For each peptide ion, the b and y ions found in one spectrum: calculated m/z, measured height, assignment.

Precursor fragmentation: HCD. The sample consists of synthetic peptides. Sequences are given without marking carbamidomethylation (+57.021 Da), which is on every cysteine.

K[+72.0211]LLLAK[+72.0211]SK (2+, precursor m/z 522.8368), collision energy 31
[147.113,0.100] [y(1)]
[234.145,0.119] [y(2)]
[314.207,0.371] [b(2)]
[366.237,0.007] [y(6)(2+)]
[406.268,0.008] [b(6)(2+)]
[427.292,0.310] [b(3)]
[434.261,0.167] [y(3)]
[505.298,0.365] [y(4)]
[540.376,0.032] [b(4)]
[611.413,0.020] [b(5)]
[618.382,0.415] [y(5)]
[731.466,1.000] [y(6)]
[811.529,0.003] [b(6)]
[844.550,0.213] [y(7)]

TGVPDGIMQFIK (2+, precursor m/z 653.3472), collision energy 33
[147.113,0.420] [y(1)]
[159.076,0.627] [b(2)]
[258.145,0.334] [b(3)]
[260.197,0.118] [y(2)]
[355.198,0.254] [b(4)]
[407.265,0.162] [y(3)]
[524.778,0.697] [y(9)(2+)]
[535.324,0.131] [y(4)]
[666.364,0.410] [y(5)]
[836.470,0.572] [y(7)]
[951.497,0.809] [y(8)]
[1048.550,1.000] [y(9)]

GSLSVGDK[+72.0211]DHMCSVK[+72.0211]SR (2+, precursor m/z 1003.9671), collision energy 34
[175.119,0.940] [y(1)]
[258.145,0.682] [b(3)]
[262.151,0.693] [y(2)]
[345.177,0.632] [b(4)]
[462.267,0.808] [y(3)]
[561.336,0.611] [y(4)]
[648.367,1.000] [y(5)]

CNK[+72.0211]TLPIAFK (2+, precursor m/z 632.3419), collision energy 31
[147.113,0.227] [y(1)]
[294.181,0.203] [y(2)]
[365.218,0.200] [y(3)]
[478.302,0.003] [y(4)]
[485.755,0.003] [b(8)(2+)]
[495.305,0.080] [y(8)(2+)]
[575.355,0.562] [y(5)]
[688.439,0.122] [y(6)]
[689.329,1.000] [b(5)]
[789.487,0.289] [y(7)]
[989.603,0.117] [y(8)]
[1103.646,0.009] [y(9)]

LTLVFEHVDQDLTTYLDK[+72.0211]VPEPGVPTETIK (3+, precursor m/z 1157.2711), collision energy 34
[147.113,0.143] [y(1)]
[215.139,0.073] [b(2)]
[361.245,0.081] [y(3)]
[471.269,0.086] [y(9)(2+)]
[649.325,0.064] [b(11)(2+)]
[688.388,0.902] [y(6)]
[705.867,0.039] [b(12)(2+)]
[840.461,0.069] [b(7)]
[844.477,0.066] [y(8)]
[939.530,0.112] [b(8)]
[941.530,0.771] [y(9)]
[1054.557,0.098] [b(9)]
[1167.626,1.000] [y(11)]
[1182.615,0.073] [b(10)]
[1266.694,0.068] [y(12)]
[1297.642,0.235] [b(11)]
[1410.726,0.156] [b(12)]
[1511.774,0.058] [b(13)]
[1612.822,0.055] [b(14)]

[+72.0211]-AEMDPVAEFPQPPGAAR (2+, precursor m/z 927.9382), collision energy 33
[175.119,0.755] [y(1)]
[246.156,0.086] [y(2)]
[374.215,0.071] [y(4)]
[471.267,0.094] [y(5)]
[568.320,0.906] [y(6)]
[793.432,1.000] [y(8)]
[940.500,0.556] [y(9)]
[1069.542,0.411] [y(10)]
[1140.580,0.397] [y(11)]
[1239.648,0.087] [y(12)]
[1336.701,0.379] [y(13)]
[1451.728,0.071] [y(14)]

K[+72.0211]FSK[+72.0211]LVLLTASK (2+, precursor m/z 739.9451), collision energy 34
[147.113,0.482] [y(1)]
[234.145,0.271] [y(2)]
[305.182,0.246] [y(3)]
[348.192,0.479] [b(2)]
[406.230,0.608] [y(4)]
[435.224,0.346] [b(3)]
[519.314,0.440] [y(5)]
[632.398,0.555] [y(6)]
[635.340,0.095] [b(4)]
[731.466,0.470] [y(7)]
[748.424,0.111] [b(5)]
[844.550,0.567] [y(8)]
[847.492,0.117] [b(6)]
[1044.666,0.220] [y(9)]
[1131.698,1.000] [y(10)]
[1278.767,0.251] [y(11)]